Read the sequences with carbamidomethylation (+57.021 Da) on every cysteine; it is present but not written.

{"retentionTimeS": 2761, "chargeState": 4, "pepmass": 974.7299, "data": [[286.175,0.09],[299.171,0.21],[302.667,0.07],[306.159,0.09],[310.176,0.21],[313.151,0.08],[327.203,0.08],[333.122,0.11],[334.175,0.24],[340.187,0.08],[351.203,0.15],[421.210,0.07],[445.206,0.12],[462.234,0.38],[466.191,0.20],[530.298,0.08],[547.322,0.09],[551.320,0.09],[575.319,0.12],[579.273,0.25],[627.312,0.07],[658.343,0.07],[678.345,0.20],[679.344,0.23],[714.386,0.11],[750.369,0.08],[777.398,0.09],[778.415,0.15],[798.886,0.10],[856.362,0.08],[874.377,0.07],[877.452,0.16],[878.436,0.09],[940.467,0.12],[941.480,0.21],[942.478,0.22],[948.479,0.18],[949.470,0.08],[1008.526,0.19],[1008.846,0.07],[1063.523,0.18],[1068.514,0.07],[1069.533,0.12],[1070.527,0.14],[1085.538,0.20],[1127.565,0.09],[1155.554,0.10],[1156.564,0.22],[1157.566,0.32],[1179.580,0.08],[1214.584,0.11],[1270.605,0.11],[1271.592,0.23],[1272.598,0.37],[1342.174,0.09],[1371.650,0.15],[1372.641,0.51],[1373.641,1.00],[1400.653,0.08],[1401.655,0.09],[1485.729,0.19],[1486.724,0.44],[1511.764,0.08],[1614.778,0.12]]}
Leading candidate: IATCANQDPLEGTTGLKPLMGIDVWEHAYYLQYK
Match probability: 90%
Mods: only the fixed ones; Monoisotopic mass: 3894.8961 Da; Mass error: -1.4 ppm; Backbone bonds with an ion: 15 of 33; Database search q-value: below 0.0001
Annotation: 310.176 y2; 551.320 y4; 714.386 y5; 877.452 y6; 948.479 y7; 1085.538 y8; 1214.584 y9; 1400.653 y10; 750.369 y11²⁺; 1614.778 y12; 1063.523 y17²⁺; 1127.565 y18²⁺; 1342.174 y23²⁺; 1511.764 y26²⁺; 286.175 b3; 874.377 b8; 421.210 y3-NH3; 1068.514 y8-NH3; 798.886 y12-H2O²⁺; 856.362 b8-H2O; 333.122 internal ATC; 340.187 internal PLE; 627.312 internal PLMGID; 1401.655 y10 isotope
Apparently also in the isolation window: YGIQITDSQYVVLCMR [z=2] - 306.159 y2; 334.175 b3; 462.234 b4; 466.191 y3; 575.319 b5; 579.273 y4; 678.345 y5; 940.467 y7

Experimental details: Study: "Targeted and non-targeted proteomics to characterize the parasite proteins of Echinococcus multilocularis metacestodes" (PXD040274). This sample is of Echinococcus multilocularis origin. The sample: material: metacestode vesicle tissue; method: nanoLC C18, Q Exactive, data-dependent label-free. The protein sample was treated with trypsin for digestion. For these spectra the fragmentation method was HCD.